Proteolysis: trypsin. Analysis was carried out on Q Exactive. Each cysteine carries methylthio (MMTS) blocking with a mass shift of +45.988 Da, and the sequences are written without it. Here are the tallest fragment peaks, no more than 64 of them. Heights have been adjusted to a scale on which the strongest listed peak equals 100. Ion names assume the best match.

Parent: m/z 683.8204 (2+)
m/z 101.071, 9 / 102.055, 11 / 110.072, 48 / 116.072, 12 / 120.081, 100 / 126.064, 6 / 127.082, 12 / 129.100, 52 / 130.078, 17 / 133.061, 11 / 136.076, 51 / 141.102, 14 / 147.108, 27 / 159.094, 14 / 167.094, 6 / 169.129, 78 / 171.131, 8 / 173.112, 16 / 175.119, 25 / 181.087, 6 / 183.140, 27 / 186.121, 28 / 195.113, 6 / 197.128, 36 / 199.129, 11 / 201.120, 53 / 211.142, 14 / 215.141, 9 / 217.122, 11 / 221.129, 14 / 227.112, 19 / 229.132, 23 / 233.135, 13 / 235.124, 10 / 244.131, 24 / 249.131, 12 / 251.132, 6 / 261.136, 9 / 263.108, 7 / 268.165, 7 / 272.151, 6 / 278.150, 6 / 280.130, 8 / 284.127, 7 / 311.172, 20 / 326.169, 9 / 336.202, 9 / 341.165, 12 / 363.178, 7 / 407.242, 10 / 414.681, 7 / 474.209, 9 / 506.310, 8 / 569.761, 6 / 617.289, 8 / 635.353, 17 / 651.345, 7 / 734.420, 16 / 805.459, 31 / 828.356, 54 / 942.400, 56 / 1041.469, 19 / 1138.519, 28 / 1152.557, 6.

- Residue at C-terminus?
  That is arginine (R).

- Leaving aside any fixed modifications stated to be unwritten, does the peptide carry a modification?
  No modifications to list.

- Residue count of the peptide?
  The peptide is 11 residues long.

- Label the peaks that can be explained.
  136.076 immonium Y, 175.119 y1, 201.120 a2, 311.172 PVN internal, 326.169 b3, 414.681 y6^2+, 569.761 y9^2+, 828.356 y6, 942.400 y7, 1041.469 y8, 1138.519 y9

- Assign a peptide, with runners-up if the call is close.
  DIPVNPMCIYR 99%

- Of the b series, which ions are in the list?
  b3.

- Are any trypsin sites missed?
  There are none.

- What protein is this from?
  Antithrombin-III (SERPINC1, P41361, Bos taurus), residues 47 to 57.